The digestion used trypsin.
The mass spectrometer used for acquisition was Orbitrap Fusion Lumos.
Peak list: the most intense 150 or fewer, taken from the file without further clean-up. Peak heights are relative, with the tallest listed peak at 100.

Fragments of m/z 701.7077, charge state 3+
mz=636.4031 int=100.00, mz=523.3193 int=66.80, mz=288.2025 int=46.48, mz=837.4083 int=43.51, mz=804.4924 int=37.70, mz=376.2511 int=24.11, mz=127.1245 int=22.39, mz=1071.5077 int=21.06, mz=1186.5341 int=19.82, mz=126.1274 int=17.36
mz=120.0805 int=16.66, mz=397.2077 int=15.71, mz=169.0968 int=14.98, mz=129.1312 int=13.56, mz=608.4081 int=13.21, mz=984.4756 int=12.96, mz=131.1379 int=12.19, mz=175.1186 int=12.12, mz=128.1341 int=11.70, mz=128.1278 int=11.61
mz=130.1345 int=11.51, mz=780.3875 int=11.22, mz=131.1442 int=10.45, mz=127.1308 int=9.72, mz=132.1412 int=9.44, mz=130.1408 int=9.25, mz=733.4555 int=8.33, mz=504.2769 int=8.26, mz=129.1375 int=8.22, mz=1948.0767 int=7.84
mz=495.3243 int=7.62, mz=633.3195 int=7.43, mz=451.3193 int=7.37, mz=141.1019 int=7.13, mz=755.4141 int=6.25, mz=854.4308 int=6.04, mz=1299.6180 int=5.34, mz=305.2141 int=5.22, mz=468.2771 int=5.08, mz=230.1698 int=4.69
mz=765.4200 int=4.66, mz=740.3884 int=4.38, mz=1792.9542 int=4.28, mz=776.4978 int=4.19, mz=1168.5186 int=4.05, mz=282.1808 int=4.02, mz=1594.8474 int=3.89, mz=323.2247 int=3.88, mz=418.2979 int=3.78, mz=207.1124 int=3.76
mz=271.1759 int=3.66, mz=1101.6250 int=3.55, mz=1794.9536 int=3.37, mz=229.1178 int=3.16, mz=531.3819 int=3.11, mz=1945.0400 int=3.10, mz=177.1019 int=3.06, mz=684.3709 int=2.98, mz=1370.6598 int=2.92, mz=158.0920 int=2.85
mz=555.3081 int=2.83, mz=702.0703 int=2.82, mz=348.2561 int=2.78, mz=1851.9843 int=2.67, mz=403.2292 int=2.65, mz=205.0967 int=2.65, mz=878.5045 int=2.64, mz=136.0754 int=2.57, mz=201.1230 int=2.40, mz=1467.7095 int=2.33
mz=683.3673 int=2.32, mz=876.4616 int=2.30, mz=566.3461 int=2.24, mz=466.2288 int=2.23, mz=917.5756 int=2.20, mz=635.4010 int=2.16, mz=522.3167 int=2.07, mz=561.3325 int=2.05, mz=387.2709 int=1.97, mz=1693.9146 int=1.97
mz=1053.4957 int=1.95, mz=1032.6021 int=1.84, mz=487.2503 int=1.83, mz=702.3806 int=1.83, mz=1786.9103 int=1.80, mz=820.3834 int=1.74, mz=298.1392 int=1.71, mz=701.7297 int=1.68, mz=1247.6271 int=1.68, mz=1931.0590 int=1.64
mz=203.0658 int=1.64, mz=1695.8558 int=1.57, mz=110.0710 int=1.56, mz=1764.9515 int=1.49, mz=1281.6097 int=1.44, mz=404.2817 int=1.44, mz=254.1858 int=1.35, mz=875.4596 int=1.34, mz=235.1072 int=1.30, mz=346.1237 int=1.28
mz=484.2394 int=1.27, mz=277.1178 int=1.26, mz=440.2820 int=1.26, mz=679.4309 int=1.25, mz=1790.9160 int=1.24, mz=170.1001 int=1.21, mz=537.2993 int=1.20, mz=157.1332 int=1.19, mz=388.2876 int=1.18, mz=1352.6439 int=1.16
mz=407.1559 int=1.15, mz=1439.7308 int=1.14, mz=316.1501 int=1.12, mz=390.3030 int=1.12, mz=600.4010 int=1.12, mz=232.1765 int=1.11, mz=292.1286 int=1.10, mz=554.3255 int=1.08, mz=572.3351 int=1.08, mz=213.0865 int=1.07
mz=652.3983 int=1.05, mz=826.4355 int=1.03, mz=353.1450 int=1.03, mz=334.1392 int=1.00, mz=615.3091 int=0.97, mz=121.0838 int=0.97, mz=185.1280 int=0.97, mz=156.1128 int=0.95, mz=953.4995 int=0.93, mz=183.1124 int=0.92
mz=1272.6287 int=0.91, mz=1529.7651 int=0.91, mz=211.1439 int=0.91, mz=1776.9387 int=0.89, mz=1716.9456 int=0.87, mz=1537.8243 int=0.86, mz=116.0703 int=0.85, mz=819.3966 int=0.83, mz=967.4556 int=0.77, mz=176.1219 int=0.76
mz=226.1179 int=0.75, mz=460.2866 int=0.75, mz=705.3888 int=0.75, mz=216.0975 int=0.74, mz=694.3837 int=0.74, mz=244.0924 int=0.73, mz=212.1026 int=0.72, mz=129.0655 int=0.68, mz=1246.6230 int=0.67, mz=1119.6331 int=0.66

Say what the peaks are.
175.1186	y1
288.2025	y2
403.2292	y3
504.2769	y4
633.3195	y5
780.3875	y6
837.4083	y7
984.4756	y8
1071.5077	y9
1186.5341	y10
1299.6180	y11
1370.6598	y12
1467.7095	y13
376.2511	b1
523.3193	b2
636.4031	b3
733.4555	b4
804.4924	b5
917.5756	b6
1032.6021	b7
1119.6331	b8
158.0920	y1-NH3
271.1759	y2-NH3
487.2503	y4-NH3
615.3091	y5-H2O
819.3966	y7-H2O
820.3834	y7-NH3
967.4556	y8-NH3
1053.4957	y9-H2O
1168.5186	y10-H2O
1281.6097	y11-H2O
1352.6439	y12-H2O
1101.6250	b8-H2O
348.2561	a1
495.3243	a2
608.4081	a3
776.4978	a5
141.1019	int(PA-CO)
157.1332	int(AI-CO)
169.0968	int(PA)
177.1019	int(FG-CO)
185.1280	int(AI)
201.1230	int(ID-CO)
203.0658	int(DS)
205.0967	int(FG)
207.1124	int(SF-CO)
211.1439	int(IP)
229.1178	int(ID)
235.1072	int(SF)
277.1178	int(FE)
282.1808	int(IPA)
292.1286	int(SFG)
298.1392	int(IDS-H2O)
316.1501	int(IDS)
334.1392	int(GFE)
346.1237	int(ETD)
397.2077	int(PAID)
407.1559	int(DSFG)
484.2394	int(PAIDS)
120.0805	immonium F
305.2141	cleaved tag
126.1274	reporter ion
127.1245	reporter ion
127.1308	reporter ion
128.1278	reporter ion
128.1341	reporter ion
129.1312	reporter ion
129.1375	reporter ion
130.1345	reporter ion
130.1408	reporter ion
131.1379	reporter ion
131.1442	reporter ion
132.1412	reporter ion
121.0838	immonium F isotope
170.1001	int(PA) isotope
176.1219	y1 isotope

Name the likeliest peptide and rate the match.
{"[TMTpro]-AFIPAIDSFGFETDLR": "99%"}

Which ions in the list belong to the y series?
y1, y2, y3, y4, y5, y6, y7, y8, y9, y10, y11, y12 and y13.

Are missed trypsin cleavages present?
Count: 0.